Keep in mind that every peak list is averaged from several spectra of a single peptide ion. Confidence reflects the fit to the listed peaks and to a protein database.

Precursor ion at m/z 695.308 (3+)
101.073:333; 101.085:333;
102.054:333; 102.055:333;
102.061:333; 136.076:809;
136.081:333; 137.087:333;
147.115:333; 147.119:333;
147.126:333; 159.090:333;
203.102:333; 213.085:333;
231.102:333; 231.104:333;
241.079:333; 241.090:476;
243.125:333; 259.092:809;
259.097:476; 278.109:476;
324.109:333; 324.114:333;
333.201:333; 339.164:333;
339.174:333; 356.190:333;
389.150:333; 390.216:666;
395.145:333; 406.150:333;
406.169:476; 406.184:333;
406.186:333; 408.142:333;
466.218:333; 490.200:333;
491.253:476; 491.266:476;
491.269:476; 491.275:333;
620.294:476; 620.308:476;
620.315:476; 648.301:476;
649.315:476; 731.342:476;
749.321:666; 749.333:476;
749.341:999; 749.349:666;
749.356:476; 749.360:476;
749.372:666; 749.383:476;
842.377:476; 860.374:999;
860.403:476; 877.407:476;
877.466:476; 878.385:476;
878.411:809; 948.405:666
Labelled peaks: 147.115 = y1, 333.201 = y2, 390.216 = y3, 491.266 = y4, 620.308 = y5, 877.407 = y7, 948.405 = y8, 278.109 = b2, 406.169 = b3, 648.301 = b5, 749.349 = b6, 878.385 = b7, 466.218 = y8-NH3 2+, 389.150 = b3-NH3, 731.342 = b6-H2O, 860.374 = b7-H2O, 356.190 = internal NQL, 101.073 = imm Q, 102.055 = imm E, 136.076 = imm Y, 159.090 = imm W
Peptide call: YNQLETEEEAQEETGWK, probability 99%
Mods: none | Molecular formula: C89H130N22O36 | Calculated mass: 2082.9018 Da | Explained intensity: 36% | Bonds covered: 12 of 16 | Residues the ladder does not order: Y1-N2, L4-E5, Q11-E12

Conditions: In terms of species, the sample is from Zea mays. Fragment ions were generated by CID.